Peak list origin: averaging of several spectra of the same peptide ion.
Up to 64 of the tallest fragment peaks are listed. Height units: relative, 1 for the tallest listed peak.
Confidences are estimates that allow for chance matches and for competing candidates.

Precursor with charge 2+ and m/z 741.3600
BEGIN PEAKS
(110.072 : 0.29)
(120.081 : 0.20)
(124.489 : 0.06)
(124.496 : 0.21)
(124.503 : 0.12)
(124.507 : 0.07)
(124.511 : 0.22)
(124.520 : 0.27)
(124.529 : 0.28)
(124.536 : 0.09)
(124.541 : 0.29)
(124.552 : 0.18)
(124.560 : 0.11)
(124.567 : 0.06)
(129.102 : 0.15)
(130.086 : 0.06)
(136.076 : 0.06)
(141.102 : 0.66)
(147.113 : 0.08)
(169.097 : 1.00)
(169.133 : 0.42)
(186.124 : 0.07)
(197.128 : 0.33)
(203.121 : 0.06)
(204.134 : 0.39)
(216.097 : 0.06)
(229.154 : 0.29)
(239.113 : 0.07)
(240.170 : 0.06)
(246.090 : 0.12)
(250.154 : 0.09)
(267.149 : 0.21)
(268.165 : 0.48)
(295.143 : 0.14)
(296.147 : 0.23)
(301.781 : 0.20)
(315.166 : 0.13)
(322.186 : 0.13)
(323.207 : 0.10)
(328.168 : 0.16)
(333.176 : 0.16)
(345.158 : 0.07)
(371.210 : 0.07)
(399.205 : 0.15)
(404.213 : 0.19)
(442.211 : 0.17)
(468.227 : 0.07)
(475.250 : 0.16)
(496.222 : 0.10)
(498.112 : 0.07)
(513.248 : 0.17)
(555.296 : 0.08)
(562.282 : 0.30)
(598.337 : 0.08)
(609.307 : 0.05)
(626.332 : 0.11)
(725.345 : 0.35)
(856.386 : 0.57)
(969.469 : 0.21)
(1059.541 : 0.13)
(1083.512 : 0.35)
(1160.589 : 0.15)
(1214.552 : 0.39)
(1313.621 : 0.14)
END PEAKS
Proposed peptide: APVMNIMYSAAEGK (99%)
Elemental formula: C64H104N16O20S2 | Calculated mass: 1480.7054 Da | Bonds covered: 12 of 13 | Stretches of unproven order: A1-P2
Peak annotations:
BEGIN PEAKS
(110.072 : 0.29) unassigned
(120.081 : 0.20) unassigned
(124.489 : 0.06) unassigned
(124.496 : 0.21) unassigned
(124.503 : 0.12) unassigned
(124.507 : 0.07) unassigned
(124.511 : 0.22) unassigned
(124.520 : 0.27) unassigned
(124.529 : 0.28) unassigned
(124.536 : 0.09) unassigned
(124.541 : 0.29) unassigned
(124.552 : 0.18) unassigned
(124.560 : 0.11) unassigned
(124.567 : 0.06) unassigned
(129.102 : 0.15) y_1-18
(130.086 : 0.06) y_1-17
(136.076 : 0.06) immonium Y
(141.102 : 0.66) a_2
(147.113 : 0.08) y_1
(169.097 : 1.00) b_2
(169.133 : 0.42) internal PV-28
(186.124 : 0.07) y_2-18
(197.128 : 0.33) internal PV
(203.121 : 0.06) unassigned
(204.134 : 0.39) y_2
(216.097 : 0.06) unassigned
(229.154 : 0.29) unassigned
(239.113 : 0.07) unassigned
(240.170 : 0.06) a_3
(246.090 : 0.12) internal MN
(250.154 : 0.09) b_3-18
(267.149 : 0.21) unassigned
(268.165 : 0.48) b_3
(295.143 : 0.14) unassigned
(296.147 : 0.23) unassigned
(301.781 : 0.20) unassigned
(315.166 : 0.13) y_3-18
(322.186 : 0.13) unassigned
(323.207 : 0.10) unassigned
(328.168 : 0.16) internal PVM
(333.176 : 0.16) y_3
(345.158 : 0.07) internal VMN
(371.210 : 0.07) a_4
(399.205 : 0.15) b_4
(404.213 : 0.19) y_4
(442.211 : 0.17) internal PVMN
(468.227 : 0.07) unassigned
(475.250 : 0.16) y_5
(496.222 : 0.10) b_5-17
(498.112 : 0.07) unassigned
(513.248 : 0.17) b_5
(555.296 : 0.08) internal PVMNI
(562.282 : 0.30) y_6
(598.337 : 0.08) a_6
(609.307 : 0.05) b_6-17
(626.332 : 0.11) b_6
(725.345 : 0.35) y_7
(856.386 : 0.57) y_8
(969.469 : 0.21) y_9
(1059.541 : 0.13) unassigned
(1083.512 : 0.35) y_10
(1160.589 : 0.15) unassigned
(1214.552 : 0.39) y_11
(1313.621 : 0.14) y_12
END PEAKS

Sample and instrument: The sample analysed here came from Escherichia coli. Fragmentation was carried out by HCD.